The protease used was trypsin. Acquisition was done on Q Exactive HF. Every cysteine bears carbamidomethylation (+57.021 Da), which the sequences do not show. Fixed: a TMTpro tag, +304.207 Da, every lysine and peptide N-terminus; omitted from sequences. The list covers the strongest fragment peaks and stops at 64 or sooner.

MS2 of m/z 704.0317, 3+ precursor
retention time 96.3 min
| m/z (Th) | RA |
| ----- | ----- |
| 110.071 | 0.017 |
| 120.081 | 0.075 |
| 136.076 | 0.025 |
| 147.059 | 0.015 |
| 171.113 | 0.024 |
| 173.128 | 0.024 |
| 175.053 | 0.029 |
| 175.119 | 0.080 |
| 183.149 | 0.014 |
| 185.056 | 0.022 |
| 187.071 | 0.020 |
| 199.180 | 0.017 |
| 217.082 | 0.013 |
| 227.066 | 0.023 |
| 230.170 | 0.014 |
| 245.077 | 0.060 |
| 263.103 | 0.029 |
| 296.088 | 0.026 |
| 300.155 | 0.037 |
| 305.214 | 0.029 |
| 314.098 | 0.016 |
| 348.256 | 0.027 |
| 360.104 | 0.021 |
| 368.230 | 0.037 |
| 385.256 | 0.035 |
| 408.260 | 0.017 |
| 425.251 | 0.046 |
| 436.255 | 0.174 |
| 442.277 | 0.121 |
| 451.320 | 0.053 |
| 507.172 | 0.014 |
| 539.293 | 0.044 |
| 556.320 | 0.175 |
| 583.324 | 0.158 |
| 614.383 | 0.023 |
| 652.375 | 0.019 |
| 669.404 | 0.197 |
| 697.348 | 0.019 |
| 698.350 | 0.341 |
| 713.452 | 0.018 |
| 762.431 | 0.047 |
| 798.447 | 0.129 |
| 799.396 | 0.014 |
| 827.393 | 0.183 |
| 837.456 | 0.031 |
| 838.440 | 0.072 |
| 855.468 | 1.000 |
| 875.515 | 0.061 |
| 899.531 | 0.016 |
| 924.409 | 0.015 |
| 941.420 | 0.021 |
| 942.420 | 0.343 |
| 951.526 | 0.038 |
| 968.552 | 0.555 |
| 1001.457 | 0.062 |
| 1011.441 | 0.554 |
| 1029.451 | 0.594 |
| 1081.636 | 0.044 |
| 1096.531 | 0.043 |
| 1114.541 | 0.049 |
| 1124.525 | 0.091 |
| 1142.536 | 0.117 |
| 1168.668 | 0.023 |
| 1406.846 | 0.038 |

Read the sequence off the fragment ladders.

A neutral mass of 2109.073 Da follows from the precursor at m/z 704.0317 with charge 3+.

For the y series, read from the C-terminus and start from water plus a proton (19.018):
y1 175.119: +156.101 = R
y3 385.256: +210.137 = tentatively L/I + P, order unknown
y4 442.277: +57.021 = G
y5 556.320: +114.043 = N
y6 669.404: +113.084 = L/I
y7 798.447: +129.043 = E
y8 855.468: +57.021 = G
y9 968.552: +113.084 = L/I
y10 1081.636: +113.084 = L/I
y11 1168.668: +87.032 = S
Last y ion to MH+: 941.41 = a stretch of undetermined residues

The b ladder begins at 1.007 (a proton) and is read from the N-terminus:
b1 436.255: +435.248 = M with the terminal +304.21
b2 583.324: +147.069 = F
b3 698.350: +115.026 = D
b4 827.393: +129.043 = E
b5 942.420: +115.027 = D
b6 1029.451: +87.031 = S
b7 1142.536: +113.085 = L/I

Result: MFDEDSLLGELNG<gap 210.137>R, incomplete where a mass is shown. Leu and Ile weigh the same, so both are written L.

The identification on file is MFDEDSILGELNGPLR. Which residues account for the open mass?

PL weighs 210.137, for the gap of 210.137.
The whole peptide comes to 2109.074 Da, against 2109.073 measured.

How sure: very strong, 99%
Peaks accounted for: 120.081 [Imm-F], 171.113 [internal LG], 175.119 [y1], 187.071 [internal GE], 217.082 [internal DE-CO], 227.066 [internal DE-H2O], 245.077 [internal DE], 263.103 [internal FD], 300.155 [internal LGE], 305.214 [cleaved tag], 360.104 [internal DED], 368.230 [y3-NH3], 385.256 [y3], 408.260 [a1], 425.251 [y4-NH3], 436.255 [b1], 442.277 [y4], 507.172 [internal FDED], 539.293 [y5-NH3], 556.320 [y5], 583.324 [b2], 652.375 [y6-NH3], 669.404 [y6], 698.350 [b3], 798.447 [y7], 799.396 [a4], 827.393 [b4], 837.456 [y8-H2O], 838.440 [y8-NH3], 855.468 [y8], 924.409 [b5-H2O], 942.420 [b5], 951.526 [y9-NH3], 968.552 [y9], 1001.457 [a6], 1011.441 [b6-H2O], 1029.451 [b6], 1081.636 [y10], 1114.541 [a7], 1124.525 [b7-H2O], 1142.536 [b7], 1168.668 [y11]